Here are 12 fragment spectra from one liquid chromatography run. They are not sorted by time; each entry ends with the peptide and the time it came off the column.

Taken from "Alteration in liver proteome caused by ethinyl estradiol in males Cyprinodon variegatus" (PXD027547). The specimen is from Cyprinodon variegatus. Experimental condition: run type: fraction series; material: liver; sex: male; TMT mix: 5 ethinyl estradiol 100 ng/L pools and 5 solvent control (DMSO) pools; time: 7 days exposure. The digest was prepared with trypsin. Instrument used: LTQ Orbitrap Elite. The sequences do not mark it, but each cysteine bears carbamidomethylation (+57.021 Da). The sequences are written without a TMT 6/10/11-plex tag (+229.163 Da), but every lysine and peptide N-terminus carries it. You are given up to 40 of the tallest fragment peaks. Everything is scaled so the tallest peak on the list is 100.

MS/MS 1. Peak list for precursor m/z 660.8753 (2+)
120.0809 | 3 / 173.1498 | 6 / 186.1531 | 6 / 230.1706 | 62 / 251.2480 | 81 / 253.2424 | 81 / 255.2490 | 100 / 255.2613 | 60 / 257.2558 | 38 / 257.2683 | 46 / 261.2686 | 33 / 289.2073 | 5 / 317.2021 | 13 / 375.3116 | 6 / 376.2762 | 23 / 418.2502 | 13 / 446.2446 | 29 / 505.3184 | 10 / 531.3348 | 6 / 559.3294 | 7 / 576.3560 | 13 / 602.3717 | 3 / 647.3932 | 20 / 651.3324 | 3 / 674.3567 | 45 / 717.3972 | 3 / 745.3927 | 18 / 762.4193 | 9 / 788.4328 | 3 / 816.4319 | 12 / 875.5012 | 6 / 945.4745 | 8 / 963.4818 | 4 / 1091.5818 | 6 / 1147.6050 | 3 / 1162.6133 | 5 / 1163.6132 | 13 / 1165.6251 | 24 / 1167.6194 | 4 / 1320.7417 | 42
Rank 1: SEIDAAEK, probability 99%
Ion assignments:
intact tag	230.1706
b(4)	674.3567
precursor	1320.7417
b(2)	446.2446
y(1)	376.2762
y(4)	647.3932
b(5)	745.3927
a(2)	418.2502
b(1)	317.2021
y(3)	576.3560
b(6)	816.4319
y(2)	505.3184
y(5)	762.4193
b(7)	945.4745
b(3)	559.3294
a(3)	531.3348
y(6)	875.5012
a(1)	289.2073
a(5)	717.3972
a(6)	788.4328
Eluted at 70.4 min

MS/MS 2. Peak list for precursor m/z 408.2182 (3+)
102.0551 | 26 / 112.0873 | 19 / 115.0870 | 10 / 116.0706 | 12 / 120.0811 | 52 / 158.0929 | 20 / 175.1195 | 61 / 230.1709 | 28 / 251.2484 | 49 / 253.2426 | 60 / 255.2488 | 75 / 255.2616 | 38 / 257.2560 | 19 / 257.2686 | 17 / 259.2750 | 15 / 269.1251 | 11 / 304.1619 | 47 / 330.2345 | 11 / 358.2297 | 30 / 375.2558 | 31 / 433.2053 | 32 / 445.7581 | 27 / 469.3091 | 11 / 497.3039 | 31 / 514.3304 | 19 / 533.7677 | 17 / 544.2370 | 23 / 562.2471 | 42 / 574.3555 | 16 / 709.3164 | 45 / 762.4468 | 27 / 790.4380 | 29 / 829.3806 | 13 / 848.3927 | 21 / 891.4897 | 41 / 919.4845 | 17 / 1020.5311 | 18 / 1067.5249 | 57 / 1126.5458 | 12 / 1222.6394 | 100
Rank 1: QRFEEER, probability 99%
Ion assignments:
precursor	1222.6394
y(1)	175.1195
imm F	120.0811
y(2)	304.1619
y(5)	709.3164
y(4)	562.2471
a(5)	891.4897
y(3)	433.2053
b(2)-NH3	497.3039
b(1)	358.2297
b(4)	790.4380
intact tag	230.1709
a(4)	762.4468
imm E	102.0551
y(4)-H2O	544.2370
y(6)-NH3	848.3927
y(1)-NH3	158.0929
b(2)	514.3304
imm R-NH3	112.0873
b(5)	919.4845
a(1)	330.2345
Eluted at 36.3 min

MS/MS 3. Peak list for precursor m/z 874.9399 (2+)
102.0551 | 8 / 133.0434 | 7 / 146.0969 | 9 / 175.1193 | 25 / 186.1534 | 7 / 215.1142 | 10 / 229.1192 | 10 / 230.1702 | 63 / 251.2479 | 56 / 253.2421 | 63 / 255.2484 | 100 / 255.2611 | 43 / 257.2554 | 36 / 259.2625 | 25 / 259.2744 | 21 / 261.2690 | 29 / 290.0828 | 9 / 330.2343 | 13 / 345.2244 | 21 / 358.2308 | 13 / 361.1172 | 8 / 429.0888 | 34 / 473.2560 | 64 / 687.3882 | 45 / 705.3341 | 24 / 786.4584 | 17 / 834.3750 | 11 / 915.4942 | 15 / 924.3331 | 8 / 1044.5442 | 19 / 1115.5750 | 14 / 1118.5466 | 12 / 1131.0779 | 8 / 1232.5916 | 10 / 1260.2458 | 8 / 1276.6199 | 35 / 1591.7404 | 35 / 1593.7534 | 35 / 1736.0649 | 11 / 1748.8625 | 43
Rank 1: QDLTVEEACELGR, probability 99%
Ion assignments:
b(2)	473.2560
intact tag	230.1702
b(4)	687.3882
precursor	1748.8625
y(11)	1276.6199
y(1)	175.1193
y(6)	705.3341
y(3)	345.2244
b(7)	1044.5442
b(5)	786.4584
b(6)	915.4942
b(8)	1115.5750
a(1)	330.2343
b(1)	358.2308
y(7)	834.3750
y(2)-NH3	215.1142
imm E	102.0551
int(EAC)	361.1172
imm C(cam)	133.0434
Eluted at 103.7 min

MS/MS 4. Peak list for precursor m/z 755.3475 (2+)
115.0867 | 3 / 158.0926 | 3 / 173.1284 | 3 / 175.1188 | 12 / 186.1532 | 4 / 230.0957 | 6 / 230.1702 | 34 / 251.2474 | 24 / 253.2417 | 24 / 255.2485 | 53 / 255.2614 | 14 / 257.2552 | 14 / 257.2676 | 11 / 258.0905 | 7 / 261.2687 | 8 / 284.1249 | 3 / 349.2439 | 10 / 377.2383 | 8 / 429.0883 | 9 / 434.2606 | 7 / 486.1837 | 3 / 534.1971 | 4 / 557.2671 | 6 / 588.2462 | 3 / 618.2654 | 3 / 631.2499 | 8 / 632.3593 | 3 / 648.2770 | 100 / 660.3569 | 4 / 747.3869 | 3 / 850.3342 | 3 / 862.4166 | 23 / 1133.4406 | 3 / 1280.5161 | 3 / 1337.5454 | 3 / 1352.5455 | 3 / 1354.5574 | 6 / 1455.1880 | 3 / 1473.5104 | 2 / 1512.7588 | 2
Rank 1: FGPESDPCSER, probability 99%
Ion assignments:
y(5)	648.2770
intact tag	230.1702
b(6)	862.4166
y(1)	175.1188
a(1)	349.2439
y(5)-NH3	631.2499
b(1)	377.2383
b(2)	434.2606
int(PC)	258.0905
int(PC-CO)	230.0957
b(4)	660.3569
y(4)-NH3	534.1971
a(4)	632.3593
b(5)	747.3869
y(1)-NH3	158.0926
int(GPE)	284.1249
y(7)	850.3342
Eluted at 76.2 min

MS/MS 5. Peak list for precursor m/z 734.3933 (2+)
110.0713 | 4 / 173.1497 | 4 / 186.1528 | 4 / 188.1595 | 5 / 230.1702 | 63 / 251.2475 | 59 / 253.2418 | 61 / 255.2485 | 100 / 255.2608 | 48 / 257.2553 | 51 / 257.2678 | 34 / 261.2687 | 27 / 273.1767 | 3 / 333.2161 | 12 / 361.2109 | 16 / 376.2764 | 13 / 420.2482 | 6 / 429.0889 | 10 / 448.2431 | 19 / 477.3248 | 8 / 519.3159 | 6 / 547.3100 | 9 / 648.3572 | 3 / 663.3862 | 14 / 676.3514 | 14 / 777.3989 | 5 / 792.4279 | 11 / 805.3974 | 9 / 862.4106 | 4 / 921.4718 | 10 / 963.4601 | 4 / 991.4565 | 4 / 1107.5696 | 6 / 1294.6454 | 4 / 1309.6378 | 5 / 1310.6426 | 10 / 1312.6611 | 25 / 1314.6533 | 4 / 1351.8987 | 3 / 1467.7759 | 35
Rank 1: MSVEEGETK, probability 99%
Ion assignments:
intact tag	230.1702
precursor	1467.7759
b(2)	448.2431
b(1)	361.2109
b(4)	676.3514
y(4)	663.3862
y(1)	376.2764
a(1)	333.2161
y(5)	792.4279
y(6)	921.4718
b(5)	805.3974
b(3)	547.3100
y(2)	477.3248
a(3)	519.3159
y(8)	1107.5696
a(2)	420.2482
a(5)	777.3989
b(7)	991.4565
a(7)	963.4601
b(6)	862.4106
a(4)	648.3572
Eluted at 74.7 min

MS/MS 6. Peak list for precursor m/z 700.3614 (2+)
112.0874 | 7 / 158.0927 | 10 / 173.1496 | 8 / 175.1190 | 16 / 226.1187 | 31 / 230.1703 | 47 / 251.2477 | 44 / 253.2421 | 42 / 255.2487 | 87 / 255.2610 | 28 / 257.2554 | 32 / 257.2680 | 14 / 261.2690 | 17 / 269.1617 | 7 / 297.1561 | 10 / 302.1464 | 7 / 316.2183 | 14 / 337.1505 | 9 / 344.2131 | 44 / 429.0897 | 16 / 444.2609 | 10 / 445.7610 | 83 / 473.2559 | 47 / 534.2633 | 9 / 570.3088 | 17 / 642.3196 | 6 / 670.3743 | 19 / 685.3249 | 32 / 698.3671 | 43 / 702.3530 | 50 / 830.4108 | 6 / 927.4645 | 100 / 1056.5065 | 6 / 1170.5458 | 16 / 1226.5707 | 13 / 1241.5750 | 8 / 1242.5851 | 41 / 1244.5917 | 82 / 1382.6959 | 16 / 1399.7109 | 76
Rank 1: NEPQPAGASSGR, probability 99%
Ion assignments:
y(10)	927.4645
precursor	1399.7109
y(8)	702.3530
intact tag	230.1703
b(2)	473.2559
b(1)	344.2131
b(4)	698.3671
y(8)-NH3	685.3249
int(PAG)	226.1187
a(4)	670.3743
b(3)	570.3088
y(1)	175.1190
a(1)	316.2183
y(1)-NH3	158.0927
int(QPA)	297.1561
y(6)	534.2633
imm R-NH3	112.0874
y(3)-NH3	302.1464
y(11)	1056.5065
y(9)	830.4108
Eluted at 38.0 min

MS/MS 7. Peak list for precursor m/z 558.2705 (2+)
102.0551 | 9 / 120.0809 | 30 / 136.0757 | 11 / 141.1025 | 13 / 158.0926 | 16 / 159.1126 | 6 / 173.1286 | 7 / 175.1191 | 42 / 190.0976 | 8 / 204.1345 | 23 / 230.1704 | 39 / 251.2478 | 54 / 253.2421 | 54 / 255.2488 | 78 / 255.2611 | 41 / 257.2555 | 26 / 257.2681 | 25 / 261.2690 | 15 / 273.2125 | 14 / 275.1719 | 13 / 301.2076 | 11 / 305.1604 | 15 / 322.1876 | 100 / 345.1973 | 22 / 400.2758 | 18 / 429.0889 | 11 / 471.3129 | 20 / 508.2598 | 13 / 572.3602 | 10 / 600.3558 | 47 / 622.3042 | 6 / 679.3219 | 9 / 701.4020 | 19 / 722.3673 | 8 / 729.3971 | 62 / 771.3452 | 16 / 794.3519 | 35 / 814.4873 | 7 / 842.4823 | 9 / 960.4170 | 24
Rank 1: DYNGDFR, probability 99%
Ion assignments:
y(2)	322.1876
y(1)	175.1191
intact tag	230.1704
b(5)	794.3519
imm F	120.0809
b(1)	345.1973
y(1)-NH3	158.0926
y(6)	771.3452
y(2)-NH3	305.1604
b(2)	508.2598
imm Y	136.0757
b(4)	679.3219
b(3)	622.3042
Eluted at 68.7 min

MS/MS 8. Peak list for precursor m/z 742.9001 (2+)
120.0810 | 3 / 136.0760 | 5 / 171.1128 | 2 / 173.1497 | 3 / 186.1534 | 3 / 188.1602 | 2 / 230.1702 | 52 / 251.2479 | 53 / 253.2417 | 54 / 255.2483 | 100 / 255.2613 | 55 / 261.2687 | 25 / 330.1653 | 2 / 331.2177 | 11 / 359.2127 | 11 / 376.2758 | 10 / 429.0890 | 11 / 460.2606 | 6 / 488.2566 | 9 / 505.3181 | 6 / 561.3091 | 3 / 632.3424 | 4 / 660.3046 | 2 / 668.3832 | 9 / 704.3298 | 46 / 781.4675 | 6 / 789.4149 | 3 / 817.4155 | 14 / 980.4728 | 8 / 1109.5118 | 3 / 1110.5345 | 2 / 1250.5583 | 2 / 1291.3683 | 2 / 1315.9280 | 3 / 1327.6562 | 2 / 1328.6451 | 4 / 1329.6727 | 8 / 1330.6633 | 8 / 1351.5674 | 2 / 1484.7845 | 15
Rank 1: EETDLYEK, probability 99%
Ion assignments:
intact tag	230.1702
b(4)	704.3298
precursor	1484.7845
b(5)	817.4155
b(1)	359.2127
a(1)	331.2177
y(1)	376.2758
b(2)	488.2566
y(3)	668.3832
b(6)	980.4728
y(4)	781.4675
y(2)	505.3181
a(2)	460.2606
imm Y	136.0760
b(7)	1109.5118
a(5)	789.4149
a(3)	561.3091
int(TDL)	330.1653
Eluted at 86.5 min

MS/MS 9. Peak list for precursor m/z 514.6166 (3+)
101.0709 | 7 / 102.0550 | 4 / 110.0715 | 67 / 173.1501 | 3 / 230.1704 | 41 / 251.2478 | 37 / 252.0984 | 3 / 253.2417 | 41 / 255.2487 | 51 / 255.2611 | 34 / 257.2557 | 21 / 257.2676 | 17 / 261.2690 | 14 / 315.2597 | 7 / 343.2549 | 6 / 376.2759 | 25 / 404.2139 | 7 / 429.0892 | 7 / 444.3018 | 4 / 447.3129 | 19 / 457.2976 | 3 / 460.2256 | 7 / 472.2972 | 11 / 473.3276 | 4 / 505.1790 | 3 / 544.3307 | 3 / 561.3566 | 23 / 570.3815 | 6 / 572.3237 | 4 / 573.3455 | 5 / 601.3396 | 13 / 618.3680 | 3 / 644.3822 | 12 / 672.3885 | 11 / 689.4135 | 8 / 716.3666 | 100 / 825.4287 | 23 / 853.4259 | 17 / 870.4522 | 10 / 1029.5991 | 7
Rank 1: LEEDHQNAK, probability 99%
Ion assignments:
b(4)	716.3666
imm H	110.0715
intact tag	230.1704
y(1)	376.2759
a(5)	825.4287
y(3)	561.3566
y(2)	447.3129
b(5)	853.4259
b(3)	601.3396
y(4)-NH3	672.3885
b(2)	472.2972
y(4)	689.4135
a(1)	315.2597
imm Q	101.0709
b(1)	343.2549
a(3)	573.3455
imm E	102.0550
a(2)	444.3018
y(3)-NH3	544.3307
Eluted at 48.7 min

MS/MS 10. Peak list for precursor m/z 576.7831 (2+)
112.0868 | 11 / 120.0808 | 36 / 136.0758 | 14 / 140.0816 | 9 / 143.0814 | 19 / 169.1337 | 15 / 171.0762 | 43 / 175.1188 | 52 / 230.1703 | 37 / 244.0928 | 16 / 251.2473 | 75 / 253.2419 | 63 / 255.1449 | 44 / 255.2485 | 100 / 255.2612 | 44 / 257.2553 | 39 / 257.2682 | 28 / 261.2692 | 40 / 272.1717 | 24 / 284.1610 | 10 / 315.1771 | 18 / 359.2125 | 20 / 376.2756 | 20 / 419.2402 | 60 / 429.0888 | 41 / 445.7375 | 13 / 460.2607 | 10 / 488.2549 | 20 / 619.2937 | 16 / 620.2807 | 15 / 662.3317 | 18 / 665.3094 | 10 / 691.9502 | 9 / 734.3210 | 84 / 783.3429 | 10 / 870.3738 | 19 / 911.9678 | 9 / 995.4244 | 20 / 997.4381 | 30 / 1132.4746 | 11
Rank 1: EEMDFPR, probability 99%
Ion assignments:
b(4)	734.3210
y(3)	419.2402
y(1)	175.1188
y(2)-NH3	255.1449
intact tag	230.1703
imm F	120.0808
y(2)	272.1717
b(2)	488.2549
b(1)	359.2125
b(3)	619.2937
imm R-NH3	112.0868
a(2)	460.2607
y(5)	665.3094
Eluted at 88.1 min

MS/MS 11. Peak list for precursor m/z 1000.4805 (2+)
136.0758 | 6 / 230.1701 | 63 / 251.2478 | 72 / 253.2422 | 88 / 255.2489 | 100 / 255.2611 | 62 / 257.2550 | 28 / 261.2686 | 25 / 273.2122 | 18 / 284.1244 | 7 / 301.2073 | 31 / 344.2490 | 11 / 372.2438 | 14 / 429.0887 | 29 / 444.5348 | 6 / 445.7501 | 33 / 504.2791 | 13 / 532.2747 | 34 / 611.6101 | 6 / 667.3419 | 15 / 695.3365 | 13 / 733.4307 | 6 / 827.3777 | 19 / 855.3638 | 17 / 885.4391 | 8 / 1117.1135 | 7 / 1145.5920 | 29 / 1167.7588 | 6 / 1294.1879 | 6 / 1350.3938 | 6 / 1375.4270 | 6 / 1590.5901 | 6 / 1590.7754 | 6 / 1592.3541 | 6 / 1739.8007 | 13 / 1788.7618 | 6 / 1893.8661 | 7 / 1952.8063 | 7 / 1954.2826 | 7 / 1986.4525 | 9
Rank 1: AACYCPGEEKDEL, probability 99%
Ion assignments:
intact tag	230.1701
b(3)	532.2747
b(1)	301.2073
y(8)	1145.5920
a(5)	827.3777
a(1)	273.2122
b(5)	855.3638
a(4)	667.3419
b(2)	372.2438
b(4)	695.3365
a(3)	504.2791
b(11)	1739.8007
a(2)	344.2490
int(PGE)	284.1244
imm Y	136.0758
y(4)	733.4307
Eluted at 97.4 min

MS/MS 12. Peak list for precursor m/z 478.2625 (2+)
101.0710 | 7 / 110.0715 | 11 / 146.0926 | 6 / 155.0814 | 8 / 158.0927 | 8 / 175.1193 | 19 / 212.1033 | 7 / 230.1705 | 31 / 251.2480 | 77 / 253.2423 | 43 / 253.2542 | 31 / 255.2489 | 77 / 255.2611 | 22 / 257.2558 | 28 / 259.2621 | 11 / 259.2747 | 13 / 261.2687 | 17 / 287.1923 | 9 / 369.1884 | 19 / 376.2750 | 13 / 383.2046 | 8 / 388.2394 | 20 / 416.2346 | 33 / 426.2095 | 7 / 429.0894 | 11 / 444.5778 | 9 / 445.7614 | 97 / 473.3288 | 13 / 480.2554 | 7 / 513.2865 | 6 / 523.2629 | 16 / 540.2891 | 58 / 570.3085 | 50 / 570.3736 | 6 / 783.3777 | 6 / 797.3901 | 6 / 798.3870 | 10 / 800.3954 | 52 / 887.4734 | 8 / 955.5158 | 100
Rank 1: GEPGPGGR, probability 99%
Ion assignments:
precursor	955.5158
y(6)	540.2891
b(4)	570.3085
b(2)	416.2346
intact tag	230.1705
a(2)	388.2394
y(1)	175.1193
y(4)-NH3	369.1884
y(6)-NH3	523.2629
b(1)	287.1923
y(1)-NH3	158.0927
y(5)-NH3	426.2095
int(GPG)	212.1033
b(3)	513.2865
Eluted at 34.4 min